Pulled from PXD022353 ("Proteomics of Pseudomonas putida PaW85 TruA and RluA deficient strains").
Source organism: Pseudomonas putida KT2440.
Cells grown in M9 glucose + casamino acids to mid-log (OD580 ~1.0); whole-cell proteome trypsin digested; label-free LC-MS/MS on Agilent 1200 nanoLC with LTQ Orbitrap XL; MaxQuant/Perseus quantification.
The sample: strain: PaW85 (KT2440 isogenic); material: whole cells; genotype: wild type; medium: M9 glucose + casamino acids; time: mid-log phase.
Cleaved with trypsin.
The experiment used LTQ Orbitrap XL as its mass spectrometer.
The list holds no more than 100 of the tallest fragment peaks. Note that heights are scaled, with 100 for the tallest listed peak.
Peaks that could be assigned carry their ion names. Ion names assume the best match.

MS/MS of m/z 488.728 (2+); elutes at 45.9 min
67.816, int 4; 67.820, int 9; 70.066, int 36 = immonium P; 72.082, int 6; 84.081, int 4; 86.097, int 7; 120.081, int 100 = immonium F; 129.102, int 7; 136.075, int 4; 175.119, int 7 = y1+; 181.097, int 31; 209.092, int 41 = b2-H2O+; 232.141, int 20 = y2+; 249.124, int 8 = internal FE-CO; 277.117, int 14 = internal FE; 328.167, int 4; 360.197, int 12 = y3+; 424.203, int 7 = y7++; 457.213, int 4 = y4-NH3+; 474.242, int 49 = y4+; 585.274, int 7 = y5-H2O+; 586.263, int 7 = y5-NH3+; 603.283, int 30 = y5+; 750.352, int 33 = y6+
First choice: EPFENQGR, 99%
Elemental formula: C41H61N13O15
Bonds covered: 7 of 7
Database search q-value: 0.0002
Source protein: Ferredoxin--NADP reductase (fpr-I, Q88MD5)
Taxon: Pseudomonas putida